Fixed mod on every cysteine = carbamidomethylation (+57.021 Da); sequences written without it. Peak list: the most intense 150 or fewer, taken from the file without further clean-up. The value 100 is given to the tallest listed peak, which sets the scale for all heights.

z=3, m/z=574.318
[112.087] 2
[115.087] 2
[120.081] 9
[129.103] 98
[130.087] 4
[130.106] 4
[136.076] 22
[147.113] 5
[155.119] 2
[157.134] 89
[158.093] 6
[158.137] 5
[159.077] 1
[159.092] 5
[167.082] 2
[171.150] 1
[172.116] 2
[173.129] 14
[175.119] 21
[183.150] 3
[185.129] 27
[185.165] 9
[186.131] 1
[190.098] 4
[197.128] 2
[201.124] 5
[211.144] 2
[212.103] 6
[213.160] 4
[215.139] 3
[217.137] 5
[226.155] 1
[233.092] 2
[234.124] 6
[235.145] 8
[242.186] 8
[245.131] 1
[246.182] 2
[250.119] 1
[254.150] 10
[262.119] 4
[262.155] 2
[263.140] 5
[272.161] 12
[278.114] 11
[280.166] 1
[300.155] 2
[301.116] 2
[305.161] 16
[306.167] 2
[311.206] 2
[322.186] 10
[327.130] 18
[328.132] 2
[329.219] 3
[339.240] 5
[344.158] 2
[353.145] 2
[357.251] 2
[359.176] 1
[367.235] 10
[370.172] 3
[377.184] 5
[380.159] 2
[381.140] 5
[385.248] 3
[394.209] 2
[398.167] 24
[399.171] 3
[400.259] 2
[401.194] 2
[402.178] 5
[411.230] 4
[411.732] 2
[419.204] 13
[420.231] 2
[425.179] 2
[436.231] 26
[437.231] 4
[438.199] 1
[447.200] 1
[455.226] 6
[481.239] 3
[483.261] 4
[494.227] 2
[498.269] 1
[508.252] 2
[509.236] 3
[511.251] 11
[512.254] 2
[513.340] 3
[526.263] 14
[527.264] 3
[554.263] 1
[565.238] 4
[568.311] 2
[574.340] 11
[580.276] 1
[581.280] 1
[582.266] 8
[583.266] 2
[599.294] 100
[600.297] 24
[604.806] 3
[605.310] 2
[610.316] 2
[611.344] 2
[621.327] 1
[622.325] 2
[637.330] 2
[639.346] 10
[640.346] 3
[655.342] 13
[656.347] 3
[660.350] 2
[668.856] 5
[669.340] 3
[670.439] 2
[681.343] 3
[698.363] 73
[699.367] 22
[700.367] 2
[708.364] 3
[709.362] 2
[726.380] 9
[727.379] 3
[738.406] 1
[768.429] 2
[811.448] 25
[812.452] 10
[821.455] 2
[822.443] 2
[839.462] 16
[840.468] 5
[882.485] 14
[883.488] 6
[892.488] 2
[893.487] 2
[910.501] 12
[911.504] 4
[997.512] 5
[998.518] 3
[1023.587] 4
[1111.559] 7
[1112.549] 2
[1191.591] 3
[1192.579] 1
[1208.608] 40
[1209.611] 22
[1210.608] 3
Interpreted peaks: 175.119 = y1 +R, 322.186 = y2 +F, 436.231 = y3 +N, 599.294 = y4 +Y, 698.363 = y5 +V, 811.448 = y6 +L, 882.485 = y7 +A, 997.512 = y8 +D, 1111.559 = y9 +N, 1208.608 = y10 +P, 604.806 = y10 2+, 668.856 = y11 2+ +K, 185.129 = b2 +AL, 272.161 = b3 +S, 385.248 = b4 +L, 513.340 = b5 +K, 839.462 = b8 +PND, 420.231 = b8 2+, 910.501 = b9 +A, 1023.587 = b10 +L, 158.093 = y1-NH3, 305.161 = y2-NH3, 419.204 = y3-NH3, 581.280 = y4-H2O, 582.266 = y4-NH3, 681.343 = y5-NH3, 1191.591 = y10-NH3, 254.150 = b3-H2O, 367.235 = b4-H2O, 821.455 = b8-H2O, 822.443 = b8-NH3, 411.230 = b8-H2O 2+, 892.488 = b9-H2O, 157.134 = a2, 357.251 = a4, 568.311 = precursor-H2O 3+, 173.129 = internal-LS-CO, 185.165 = internal-LV-CO, 201.124 = internal-LS, 212.103 = internal-PN, 213.160 = internal-LV, 226.155 = internal-KP, 234.124 = internal-NF-CO, 235.145 = internal-VY-CO, 242.186 = internal-LK, 250.119 = internal-YN-CO, 262.119 = internal-NF, 263.140 = internal-VY, 278.114 = internal-YN, 300.155 = internal-DAL, 301.116 = internal-NDA, 311.206 = internal-SLK-H2O, 327.130 = internal-PND, 329.219 = internal-SLK, 339.240 = internal-LKP, 377.184 = internal-VYN, 398.167 = internal-PNDA, 455.226 = internal-KPND, 511.251 = internal-PNDAL, 112.087 = imm R-NH3, 120.081 = imm F, 136.076 = imm Y, 158.137 = a2 isotope, 186.131 = b2 isotope, 306.167 = y2-NH3 isotope, 328.132 = internal-PND isotope, 399.171 = internal-PNDA isotope, 411.732 = b8-H2O 2+ isotope, 437.231 = y3 isotope, 512.254 = internal-PNDAL isotope, 583.266 = y4-NH3 isotope, 600.297 = y4 isotope, 605.310 = y10 2+ isotope, 699.367 = y5 isotope, 700.367 = y5 2nd isotope, 812.452 = y6 isotope, 840.468 = b8 isotope, 883.488 = y7 isotope, 893.487 = b9-H2O isotope, 911.504 = b9 isotope, 998.518 = y8 isotope, 1209.611 = y10 isotope, 1210.608 = y10 2nd isotope
Candidate: ALSLKPNDALVYNFR 0.99
PTMs: none
Theoretical neutral mass: 1719.9308 Da
Matched intensity: 75%
Backbone bonds with an ion: 13 of 14
Measured neutral mass: 1719.932 Da
Order not fixed by the main ion series: A1-L2

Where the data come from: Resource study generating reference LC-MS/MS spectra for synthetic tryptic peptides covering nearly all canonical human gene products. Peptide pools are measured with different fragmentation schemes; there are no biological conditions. The sample: run type: standard. Tandem mass spectra were obtained by HCD. Sample: chemically synthesised peptides.